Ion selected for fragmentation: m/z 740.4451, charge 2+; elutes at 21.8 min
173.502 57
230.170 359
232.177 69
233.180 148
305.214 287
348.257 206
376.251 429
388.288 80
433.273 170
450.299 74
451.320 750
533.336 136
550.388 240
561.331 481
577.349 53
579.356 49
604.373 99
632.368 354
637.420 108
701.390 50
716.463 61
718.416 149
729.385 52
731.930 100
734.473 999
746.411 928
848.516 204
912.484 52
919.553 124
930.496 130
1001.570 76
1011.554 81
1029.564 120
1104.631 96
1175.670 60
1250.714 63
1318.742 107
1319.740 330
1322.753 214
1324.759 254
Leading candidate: [TMTpro]-AGQANPSVK[TMTpro], 99%
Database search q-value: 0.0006 | Observed mass: 1478.876 Da | Order taken from the database: none
Fragment assignments: {"305.214": "intact tag", "348.257": "a1", "376.251": "b1", "433.273": "b2", "451.320": "y1", "533.336": "a3", "550.388": "y2", "561.331": "b3", "604.373": "a4", "632.368": "b4", "637.420": "y3", "716.463": "y4-H2O", "718.416": "a5", "729.385": "b5-NH3", "731.930": "prec-NH3++", "734.473": "y4", "746.411": "b5", "848.516": "y5", "912.484": "b7-H2O", "919.553": "y6", "930.496": "b7", "1001.570": "a8", "1011.554": "b8-H2O", "1029.564": "b8", "1104.631": "y8"}

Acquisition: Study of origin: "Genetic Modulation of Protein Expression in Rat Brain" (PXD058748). The sample under study is from Rattus norvegicus. Sample conditions: material: whole brain. Digested with trypsin. Measured on Orbitrap Fusion (HCD).